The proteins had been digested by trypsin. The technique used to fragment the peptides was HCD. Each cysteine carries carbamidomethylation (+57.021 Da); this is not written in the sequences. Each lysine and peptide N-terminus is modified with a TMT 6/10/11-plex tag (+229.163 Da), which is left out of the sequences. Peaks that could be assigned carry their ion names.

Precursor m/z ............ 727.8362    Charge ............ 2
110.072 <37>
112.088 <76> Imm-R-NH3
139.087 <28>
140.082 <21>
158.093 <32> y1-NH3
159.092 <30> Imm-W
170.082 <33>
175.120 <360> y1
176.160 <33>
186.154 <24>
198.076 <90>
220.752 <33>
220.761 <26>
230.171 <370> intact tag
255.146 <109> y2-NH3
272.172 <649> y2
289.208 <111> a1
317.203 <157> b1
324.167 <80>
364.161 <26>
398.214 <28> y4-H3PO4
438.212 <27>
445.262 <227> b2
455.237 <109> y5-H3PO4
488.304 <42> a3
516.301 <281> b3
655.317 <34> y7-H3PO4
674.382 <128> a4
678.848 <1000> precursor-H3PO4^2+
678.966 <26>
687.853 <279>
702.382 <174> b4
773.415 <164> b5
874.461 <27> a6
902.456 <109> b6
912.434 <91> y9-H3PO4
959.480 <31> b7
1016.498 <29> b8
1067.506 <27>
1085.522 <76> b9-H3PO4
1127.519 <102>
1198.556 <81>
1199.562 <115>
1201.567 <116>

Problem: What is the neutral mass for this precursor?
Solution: First m/z − 1.00728, then × 2: 1453.658 Da.

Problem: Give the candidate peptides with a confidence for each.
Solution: {"SQAWAEGGS(ph)PR": "secure"}

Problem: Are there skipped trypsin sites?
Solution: None.

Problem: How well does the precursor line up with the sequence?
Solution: The expected m/z is 727.8350, making the error +1.7 ppm.

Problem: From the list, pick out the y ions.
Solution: y1 and y2.

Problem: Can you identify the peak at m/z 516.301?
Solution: m/z 516.301: b3, the first 3 residues (SQA), charge 1+.